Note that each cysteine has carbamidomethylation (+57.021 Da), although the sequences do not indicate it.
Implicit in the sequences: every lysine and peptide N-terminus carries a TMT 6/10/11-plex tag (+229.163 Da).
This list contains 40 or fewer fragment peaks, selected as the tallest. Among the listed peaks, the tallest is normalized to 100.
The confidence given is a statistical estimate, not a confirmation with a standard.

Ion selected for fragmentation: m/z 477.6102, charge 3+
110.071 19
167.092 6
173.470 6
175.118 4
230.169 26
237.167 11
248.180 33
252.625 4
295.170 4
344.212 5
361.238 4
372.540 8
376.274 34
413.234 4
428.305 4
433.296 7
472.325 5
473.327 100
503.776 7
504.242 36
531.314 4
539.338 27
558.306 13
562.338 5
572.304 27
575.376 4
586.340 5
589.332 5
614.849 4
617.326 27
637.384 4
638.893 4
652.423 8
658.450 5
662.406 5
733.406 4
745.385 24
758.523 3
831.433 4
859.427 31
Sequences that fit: {"NCLQNVPK": "very high"}
Modified residues: only the fixed ones; Elemental formula: C56[13C]8H109N15[15N]2O17S; Explained intensity: 56%; Bond coverage: 7 of 7; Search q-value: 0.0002; Protein's organism: Chaetomium thermophilum; Precursor neutral mass: 1429.809 Da
Interpreted peaks: [(376.274, "y1 +K"), (473.327, "y2 +P"), (237.167, "y2²⁺"), (344.212, "b1 +N"), (504.242, "b2 +C"), (617.326, "b3 +L"), (745.385, "b4 +Q"), (859.427, "b5 +N"), (589.332, "a3"), (831.433, "a5"), (230.169, "cleaved tag")]

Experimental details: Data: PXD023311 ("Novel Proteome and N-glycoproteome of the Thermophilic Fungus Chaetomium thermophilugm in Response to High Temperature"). Taxon: Thermochaetoides thermophila. The enzyme used for digestion was trypsin. Fragmentation was carried out by HCD, with Q Exactive Plus as the instrument.